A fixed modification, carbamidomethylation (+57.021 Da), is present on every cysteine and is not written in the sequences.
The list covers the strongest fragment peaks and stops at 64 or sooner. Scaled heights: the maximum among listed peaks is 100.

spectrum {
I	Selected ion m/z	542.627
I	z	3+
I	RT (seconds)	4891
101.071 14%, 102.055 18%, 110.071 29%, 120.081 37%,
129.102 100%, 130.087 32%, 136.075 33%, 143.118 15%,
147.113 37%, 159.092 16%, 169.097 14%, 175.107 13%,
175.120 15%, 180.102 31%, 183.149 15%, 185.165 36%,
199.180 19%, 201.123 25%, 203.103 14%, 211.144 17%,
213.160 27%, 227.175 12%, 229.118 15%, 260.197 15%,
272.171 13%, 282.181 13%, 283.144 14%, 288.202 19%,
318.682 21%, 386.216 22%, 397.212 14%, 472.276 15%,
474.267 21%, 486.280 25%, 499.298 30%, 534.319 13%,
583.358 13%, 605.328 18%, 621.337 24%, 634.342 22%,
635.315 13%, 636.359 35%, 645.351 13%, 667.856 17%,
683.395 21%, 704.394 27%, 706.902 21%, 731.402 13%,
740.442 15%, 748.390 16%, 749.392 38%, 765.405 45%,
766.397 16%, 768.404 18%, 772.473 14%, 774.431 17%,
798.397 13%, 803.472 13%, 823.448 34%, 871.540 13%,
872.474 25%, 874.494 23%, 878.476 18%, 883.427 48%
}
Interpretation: KYDLDLIEHINPR [secure]
Modifications: none | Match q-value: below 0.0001 | Observed mass: 1624.859 Da
Fragment ions: imm. E 102.055, imm. H 110.071, imm. Y 136.075, y1 175.120, y2 272.171, y5++ 318.682, y3 386.216, y4 499.298, b5 635.315, y5 636.359, y11++ 667.856, b6 748.390, y12++ 749.392, y6 765.405, y7 878.476

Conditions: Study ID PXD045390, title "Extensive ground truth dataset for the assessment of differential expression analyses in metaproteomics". Protein cleavage by trypsin. MS2 spectra: HCD, acquired on Orbitrap Exploris 480.